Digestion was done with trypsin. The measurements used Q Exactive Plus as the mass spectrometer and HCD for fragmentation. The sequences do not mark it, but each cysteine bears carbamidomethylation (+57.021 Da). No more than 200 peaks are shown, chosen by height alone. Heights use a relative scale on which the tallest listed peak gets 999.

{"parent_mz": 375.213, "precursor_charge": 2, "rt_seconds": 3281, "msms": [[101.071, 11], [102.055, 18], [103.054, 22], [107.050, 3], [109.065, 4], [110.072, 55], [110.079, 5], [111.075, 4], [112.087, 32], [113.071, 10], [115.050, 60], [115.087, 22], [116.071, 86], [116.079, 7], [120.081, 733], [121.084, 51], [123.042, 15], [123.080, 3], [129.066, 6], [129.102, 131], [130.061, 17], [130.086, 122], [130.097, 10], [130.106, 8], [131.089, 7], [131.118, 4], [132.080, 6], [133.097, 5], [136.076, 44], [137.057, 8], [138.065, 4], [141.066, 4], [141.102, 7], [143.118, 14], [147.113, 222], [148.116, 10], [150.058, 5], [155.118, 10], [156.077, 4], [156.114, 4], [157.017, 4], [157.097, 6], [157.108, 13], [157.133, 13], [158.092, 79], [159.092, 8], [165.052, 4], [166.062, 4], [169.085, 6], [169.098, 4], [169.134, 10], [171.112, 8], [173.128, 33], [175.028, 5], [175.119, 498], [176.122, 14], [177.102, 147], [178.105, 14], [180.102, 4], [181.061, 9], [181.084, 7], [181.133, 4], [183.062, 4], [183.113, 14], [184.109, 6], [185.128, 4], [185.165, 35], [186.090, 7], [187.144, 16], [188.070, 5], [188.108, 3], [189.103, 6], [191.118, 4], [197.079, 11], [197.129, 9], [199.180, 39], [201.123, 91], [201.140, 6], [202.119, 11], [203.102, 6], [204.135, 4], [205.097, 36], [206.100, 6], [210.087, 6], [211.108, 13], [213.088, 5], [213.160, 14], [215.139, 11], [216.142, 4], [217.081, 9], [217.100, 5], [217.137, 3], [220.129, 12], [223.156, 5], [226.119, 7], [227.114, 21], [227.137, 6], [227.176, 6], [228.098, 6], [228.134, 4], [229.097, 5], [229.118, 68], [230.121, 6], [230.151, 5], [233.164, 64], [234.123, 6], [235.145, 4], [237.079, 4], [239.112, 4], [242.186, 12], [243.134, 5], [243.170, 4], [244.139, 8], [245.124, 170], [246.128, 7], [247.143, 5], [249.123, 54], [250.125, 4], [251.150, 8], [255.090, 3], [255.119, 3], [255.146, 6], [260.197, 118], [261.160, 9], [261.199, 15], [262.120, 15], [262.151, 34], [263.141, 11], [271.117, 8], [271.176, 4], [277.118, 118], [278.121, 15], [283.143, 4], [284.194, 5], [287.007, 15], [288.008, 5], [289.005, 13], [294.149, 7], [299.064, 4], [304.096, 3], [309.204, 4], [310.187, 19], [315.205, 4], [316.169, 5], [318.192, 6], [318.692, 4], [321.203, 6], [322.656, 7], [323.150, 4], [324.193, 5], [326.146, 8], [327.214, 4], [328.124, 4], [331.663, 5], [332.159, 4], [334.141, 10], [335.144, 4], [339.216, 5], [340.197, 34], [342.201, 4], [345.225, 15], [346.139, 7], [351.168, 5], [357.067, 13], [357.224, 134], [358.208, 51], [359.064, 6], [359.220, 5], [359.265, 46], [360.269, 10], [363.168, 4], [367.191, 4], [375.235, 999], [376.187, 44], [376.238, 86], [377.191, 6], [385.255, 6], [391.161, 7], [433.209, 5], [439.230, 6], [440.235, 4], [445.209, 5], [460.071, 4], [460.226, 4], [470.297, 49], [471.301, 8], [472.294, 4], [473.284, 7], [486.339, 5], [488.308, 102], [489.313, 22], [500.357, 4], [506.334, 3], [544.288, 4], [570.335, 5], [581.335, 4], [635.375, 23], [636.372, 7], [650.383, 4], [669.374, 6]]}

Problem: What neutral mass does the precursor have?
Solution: Mass (neutral) 748.411 Da, computed as (m/z − 1.00728) × 2.

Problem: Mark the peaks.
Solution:
* 102.055 = immonium E
* 115.050 = b2
* 120.081 = immonium F
* 121.084 = immonium F isotope
* 129.102 = y1-18
* 130.086 = y1-17
* 131.089 = y1-17 isotope
* 147.113 = y1
* 148.116 = y1 isotope
* 234.123 = a3
* 242.186 = y2-18
* 243.170 = y2-17
* 260.197 = y2
* 261.199 = y2 isotope
* 262.120 = b3
* 318.192 = y5^2
* 318.692 = y5^2 isotope
* 324.193 = internal EVI-18
* 334.141 = internal GFE
* 335.144 = internal GFE isotope
* 342.201 = internal EVI
* 359.265 = y3
* 360.269 = y3 isotope
* 363.168 = a4
* 376.187 = internal FEV
* 377.191 = internal FEV isotope
* 391.161 = b4
* 433.209 = internal GFEV
* 470.297 = y4-18
* 471.301 = y4-18 isotope
* 488.308 = y4
* 489.313 = y4 isotope
* 635.375 = y5

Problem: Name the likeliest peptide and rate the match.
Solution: GGFEVIK, probability 98%

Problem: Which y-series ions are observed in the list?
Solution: y1, y2, y3, y4 and y5.